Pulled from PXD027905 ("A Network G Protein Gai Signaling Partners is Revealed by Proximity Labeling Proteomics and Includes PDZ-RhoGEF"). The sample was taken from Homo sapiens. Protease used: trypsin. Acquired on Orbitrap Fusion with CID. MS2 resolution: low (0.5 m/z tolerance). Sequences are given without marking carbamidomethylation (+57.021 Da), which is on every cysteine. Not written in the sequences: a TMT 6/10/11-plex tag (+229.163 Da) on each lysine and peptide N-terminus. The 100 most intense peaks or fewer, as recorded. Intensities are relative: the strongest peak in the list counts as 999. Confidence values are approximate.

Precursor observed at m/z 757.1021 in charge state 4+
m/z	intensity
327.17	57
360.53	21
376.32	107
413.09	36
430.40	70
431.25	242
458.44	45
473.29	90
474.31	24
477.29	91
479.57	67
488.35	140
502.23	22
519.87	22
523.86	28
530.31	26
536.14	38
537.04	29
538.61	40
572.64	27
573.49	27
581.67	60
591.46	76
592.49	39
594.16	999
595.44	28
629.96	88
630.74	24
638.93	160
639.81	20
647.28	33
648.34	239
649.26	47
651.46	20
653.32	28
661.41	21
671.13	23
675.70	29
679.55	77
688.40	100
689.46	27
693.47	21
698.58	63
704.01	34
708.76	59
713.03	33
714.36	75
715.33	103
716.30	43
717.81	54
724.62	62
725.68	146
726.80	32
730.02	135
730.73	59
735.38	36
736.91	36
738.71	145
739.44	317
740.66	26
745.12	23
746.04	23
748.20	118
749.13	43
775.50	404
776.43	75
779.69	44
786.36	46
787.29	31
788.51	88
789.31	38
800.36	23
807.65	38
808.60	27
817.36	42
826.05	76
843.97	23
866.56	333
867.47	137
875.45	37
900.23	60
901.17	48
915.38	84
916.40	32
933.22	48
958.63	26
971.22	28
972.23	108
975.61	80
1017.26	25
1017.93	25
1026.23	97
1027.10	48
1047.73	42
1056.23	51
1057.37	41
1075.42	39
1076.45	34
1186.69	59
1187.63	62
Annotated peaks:
y1 376.32
y2 477.29
y7 975.61
y7 2+ 488.35
y10 2+ 638.93
y11 2+ 688.40
y12 2+ 738.71
y13 2+ 788.51
b3 530.31
b5 715.33
b6 786.36
b7 915.38
b8 1075.42
b12 2+ 775.50
b17 2+ 1026.23
y12-H2O 2+ 730.02
b14-H2O 2+ 866.56
a2 431.25
a3 502.23
b5 isotope 716.30
b7 isotope 916.40
Best match: NDAGQAECSCQVTVDDAPASENTK
Match confidence: secure
PTMs: only the fixed ones; Molecular formula: C115[13C]8H199N33[15N]2O49S2; Calculated mass: 3024.3806 Da; Mass error: -0.4 ppm; Matched intensity: 33%; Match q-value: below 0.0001; Protein match: Myosin light chain kinase, smooth muscle (MYLK, Q15746); Precursor neutral mass: 3024.379 Da; Residues the ladder does not order: N1-A3, G4-Q5, S9-Q11, D15-A17, P18-N22